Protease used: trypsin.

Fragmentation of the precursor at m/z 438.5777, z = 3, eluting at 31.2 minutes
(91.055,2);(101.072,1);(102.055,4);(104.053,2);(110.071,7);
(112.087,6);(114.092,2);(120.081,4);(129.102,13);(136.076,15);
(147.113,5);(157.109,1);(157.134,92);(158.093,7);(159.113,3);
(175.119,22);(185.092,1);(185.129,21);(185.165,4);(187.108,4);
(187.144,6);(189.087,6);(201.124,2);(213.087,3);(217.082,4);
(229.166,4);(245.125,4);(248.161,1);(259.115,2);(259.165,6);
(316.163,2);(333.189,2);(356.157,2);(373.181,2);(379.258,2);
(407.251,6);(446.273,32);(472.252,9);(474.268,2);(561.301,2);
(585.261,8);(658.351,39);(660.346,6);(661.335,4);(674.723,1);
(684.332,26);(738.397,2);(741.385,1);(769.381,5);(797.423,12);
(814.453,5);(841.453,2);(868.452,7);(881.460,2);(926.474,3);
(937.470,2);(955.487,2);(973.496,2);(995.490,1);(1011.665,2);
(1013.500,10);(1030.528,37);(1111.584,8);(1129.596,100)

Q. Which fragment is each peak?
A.
175.119	y1 +R
333.189	y3 +AS
446.273	y4 +L
561.301	y5 +D
658.351	y6 +P
814.453	y7 +R
472.252	y8++ +E
1030.528	y9 +S
1129.596	y10 +V
185.129	b2 +AI
868.452	b8
157.109	y1-H2O
158.093	y1-NH3
245.125	y2-NH3
316.163	y3-NH3
797.423	y7-NH3
926.474	y8-NH3
1013.500	y9-NH3
1111.584	y10-H2O
157.134	a2
159.113	int. VS-CO
185.092	int. PD-CO
187.108	int. VS
189.087	int. SE-CO
213.087	int. PD
217.082	int. SE
373.181	int. SER
102.055	E immonium
112.087	R-NH3 immonium

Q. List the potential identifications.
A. {"AIVSERPDLASR": "high, 99%"}

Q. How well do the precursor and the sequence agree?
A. Computed m/z 438.5772, giving +1.0 ppm error.